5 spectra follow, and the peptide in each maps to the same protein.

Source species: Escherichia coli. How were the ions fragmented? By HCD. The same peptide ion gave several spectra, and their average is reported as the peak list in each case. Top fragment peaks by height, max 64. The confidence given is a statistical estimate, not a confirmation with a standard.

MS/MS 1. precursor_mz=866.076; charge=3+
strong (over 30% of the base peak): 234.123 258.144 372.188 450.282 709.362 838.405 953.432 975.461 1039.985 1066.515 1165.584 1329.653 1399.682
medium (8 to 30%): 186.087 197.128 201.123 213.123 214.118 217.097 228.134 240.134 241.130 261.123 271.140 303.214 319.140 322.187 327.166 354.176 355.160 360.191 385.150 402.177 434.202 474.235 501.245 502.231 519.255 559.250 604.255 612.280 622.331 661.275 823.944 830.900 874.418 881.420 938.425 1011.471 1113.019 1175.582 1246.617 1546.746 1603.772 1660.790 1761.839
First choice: TGVNFGAGMTGGFAYVLDESGDFRK - very high
Identified fragments:
ion	m/z
internal GAG	186.087
internal VN	214.118
b3-H2O+	240.134
b3+	258.144
internal GVN	271.140
y2+	303.214
internal NFG	319.140
b4-H2O+	354.176
b4-NH3+	355.160
b4+	372.188
y3+	450.282
b5-H2O+	501.245
b5-NH3+	502.231
b5+	519.255
b6-NH3+	559.250
y5+	622.331
y6+	709.362
y15++	830.900
y7+	838.405
y16++	881.420
y17-NH3++	938.425
y8+	953.432
y18++	975.461
y9+	1066.515
y21++	1113.019
y10+	1165.584
y12+	1399.682
y13+	1546.746
y14+	1603.772
y15+	1660.790
y16+	1761.839

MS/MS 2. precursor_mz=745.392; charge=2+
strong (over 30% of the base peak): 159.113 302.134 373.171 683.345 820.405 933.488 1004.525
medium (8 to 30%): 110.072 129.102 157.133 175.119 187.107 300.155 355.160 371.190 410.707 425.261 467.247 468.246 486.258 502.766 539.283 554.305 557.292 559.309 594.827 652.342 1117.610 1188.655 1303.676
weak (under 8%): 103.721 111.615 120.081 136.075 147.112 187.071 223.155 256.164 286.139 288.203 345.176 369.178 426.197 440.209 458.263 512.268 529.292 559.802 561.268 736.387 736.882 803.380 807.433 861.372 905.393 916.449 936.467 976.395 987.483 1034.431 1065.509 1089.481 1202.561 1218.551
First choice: SVDALAIHEEHLR - very high
Identified fragments:
ion	m/z
immonium H	110.072
a2+	159.113
y1+	175.119
internal DA	187.071
b2+	187.107
internal ALA	256.164
internal VDA	286.139
y2+	288.203
internal DAL	300.155
b3+	302.134
a4+	345.176
b4-H2O+	355.160
internal DALA	371.190
b4+	373.171
y6++	410.707
y3+	425.261
a5+	458.263
y7++	467.247
b5-H2O+	468.246
b5+	486.258
y8++	502.766
a6+	529.292
b6-H2O+	539.283
y4+	554.305
b6+	557.292
y9++	559.309
y9++ isotope	559.802
y10++	594.827
y11++	652.342
y5+	683.345
precursor-H2O++	736.387
precursor-NH3++	736.882
y6-NH3+	803.380
b8+	807.433
y6+	820.405
y7+	933.488
y8+	1004.525
y9+	1117.610
y10+	1188.655
y11+	1303.676

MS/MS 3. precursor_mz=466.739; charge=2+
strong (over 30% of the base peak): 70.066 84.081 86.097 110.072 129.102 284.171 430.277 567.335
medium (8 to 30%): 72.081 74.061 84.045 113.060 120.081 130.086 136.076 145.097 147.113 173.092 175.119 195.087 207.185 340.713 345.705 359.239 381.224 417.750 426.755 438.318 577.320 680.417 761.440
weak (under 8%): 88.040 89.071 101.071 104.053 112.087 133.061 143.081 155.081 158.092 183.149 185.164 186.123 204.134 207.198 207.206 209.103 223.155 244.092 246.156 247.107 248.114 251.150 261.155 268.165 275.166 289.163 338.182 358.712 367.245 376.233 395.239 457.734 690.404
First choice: T(+79.97)AIHALAR - very high
Identified fragments:
ion	m/z
immonium L/I	86.097
immonium H	110.072
immonium R-NH3	112.087
b2-H3PO4+	155.081
y1-NH3+	158.092
y1+	175.119
internal HA	209.103
internal IH-CO	223.155
y2+	246.156
internal IH	251.150
b3-H3PO4+	268.165
y5++	284.171
y6++	340.713
y3+	359.239
y7++	376.233
precursor-H3PO4++	417.750
y4+	430.277
precursor-H2O++	457.734
y5+	567.335
y6+	680.417

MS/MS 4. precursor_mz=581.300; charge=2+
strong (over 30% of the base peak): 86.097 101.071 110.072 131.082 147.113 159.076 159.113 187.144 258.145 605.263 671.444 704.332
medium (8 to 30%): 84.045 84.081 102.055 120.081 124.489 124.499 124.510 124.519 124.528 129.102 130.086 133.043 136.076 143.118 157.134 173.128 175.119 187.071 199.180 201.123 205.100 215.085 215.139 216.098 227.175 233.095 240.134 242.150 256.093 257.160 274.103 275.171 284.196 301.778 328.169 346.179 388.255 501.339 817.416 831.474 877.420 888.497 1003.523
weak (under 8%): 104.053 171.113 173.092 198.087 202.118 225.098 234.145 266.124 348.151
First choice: TGDGC(+57.02)GLLLQK - very high
Identified fragments:
ion	m/z
immonium Q-NH3	84.045
immonium K-NH3	84.081
immonium L/I	86.097
immonium Q	101.071
y1-H2O+	129.102
y1-NH3+	130.086
a2+	131.082
immonium C(cam)	133.043
y1+	147.113
b2+	159.076
b3-H2O+	256.093
y2-H2O+	257.160
y2-NH3+	258.145
b3+	274.103
y2+	275.171
internal GLL	284.196
y3+	388.255
y4+	501.339
y6+	671.444
y7+	831.474
y8+	888.497
y9+	1003.523

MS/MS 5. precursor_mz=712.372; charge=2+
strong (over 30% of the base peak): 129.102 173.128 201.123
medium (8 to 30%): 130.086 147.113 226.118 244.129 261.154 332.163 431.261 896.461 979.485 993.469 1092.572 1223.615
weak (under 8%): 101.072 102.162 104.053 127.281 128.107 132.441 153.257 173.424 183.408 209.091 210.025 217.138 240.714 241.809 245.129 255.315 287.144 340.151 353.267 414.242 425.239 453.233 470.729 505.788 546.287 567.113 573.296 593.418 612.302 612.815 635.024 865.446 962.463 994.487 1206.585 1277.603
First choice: TVMLNYRN(+0.98)GINK - very high
Identified fragments:
ion	m/z
immonium M	104.053
y1-H2O+	129.102
y1-NH3+	130.086
y1+	147.113
a2+	173.128
b2+	201.123
internal ML-CO	217.138
y2-NH3+	244.129
internal ML	245.129
y2+	261.154
b3+	332.163
y4-NH3+	414.242
y4+	431.261
y5+	546.287
b10-H2O++	573.296
y10++	612.302
y7+	865.446
y8-NH3+	962.463
y8+	979.485
b8+	993.469
b8+ isotope	994.487
y9+	1092.572
y10-NH3+	1206.585
y10+	1223.615
b11+	1277.603

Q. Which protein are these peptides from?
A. Glutamate synthase [NADPH] large chain (gltB, P09831).

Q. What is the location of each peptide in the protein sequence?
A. TAIHALAR (31-38), TGDGCGLLLQK (51-61), TVMLNYRNGINK (697-708), TGVNFGAGMTGGFAYVLDESGDFRK (1381-1405), SVDALAIHEEHLR (1416-1428).

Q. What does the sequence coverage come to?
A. The coverage comes to 69 of 1486 residues, or 5%.